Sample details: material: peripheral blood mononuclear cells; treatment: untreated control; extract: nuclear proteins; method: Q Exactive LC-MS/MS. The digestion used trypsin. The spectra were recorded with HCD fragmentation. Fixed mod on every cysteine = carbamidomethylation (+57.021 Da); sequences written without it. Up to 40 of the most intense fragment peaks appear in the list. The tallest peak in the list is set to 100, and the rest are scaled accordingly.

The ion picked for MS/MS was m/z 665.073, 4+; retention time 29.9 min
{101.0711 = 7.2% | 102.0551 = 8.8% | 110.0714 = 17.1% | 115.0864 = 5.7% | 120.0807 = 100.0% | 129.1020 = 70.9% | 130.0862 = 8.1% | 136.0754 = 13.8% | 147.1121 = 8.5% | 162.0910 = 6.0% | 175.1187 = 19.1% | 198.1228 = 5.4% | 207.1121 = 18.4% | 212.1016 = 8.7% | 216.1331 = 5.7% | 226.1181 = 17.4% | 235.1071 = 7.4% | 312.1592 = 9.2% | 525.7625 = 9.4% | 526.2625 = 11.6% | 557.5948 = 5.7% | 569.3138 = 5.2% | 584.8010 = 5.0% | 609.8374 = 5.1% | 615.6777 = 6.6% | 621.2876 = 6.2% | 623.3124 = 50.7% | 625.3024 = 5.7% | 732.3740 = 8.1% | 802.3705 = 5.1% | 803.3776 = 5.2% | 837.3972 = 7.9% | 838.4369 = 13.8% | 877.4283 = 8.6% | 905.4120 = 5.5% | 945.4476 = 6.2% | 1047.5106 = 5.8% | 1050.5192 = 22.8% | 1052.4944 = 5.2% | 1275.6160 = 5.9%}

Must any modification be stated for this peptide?
No modifications to list.

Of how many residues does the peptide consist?
The peptide has 22 residues.

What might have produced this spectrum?
FSEEKFHFSDKPQPDSKPTYSR, 0.99

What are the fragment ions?
101.0711 imm Q | 102.0551 imm E | 110.0714 imm H | 120.0807 imm F | 136.0754 imm Y | 175.1187 y(1) | 198.1228 PQ-CO internal | 207.1121 a(2) | 216.1331 SK internal | 226.1181 PQ internal | 235.1071 b(2) | 312.1592 y(5)^2+ | 525.7625 y(9)^2+ | 526.2625 y(4) | 621.2876 b(5) | 623.3124 y(5) | 837.3972 y(21)^3+ | 838.4369 y(7) | 905.4120 b(7) | 945.4476 y(16)^2+ | 1050.5192 y(9) | 1052.4944 b(8) | 1275.6160 y(11)

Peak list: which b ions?
b2, b5, b7 and b8.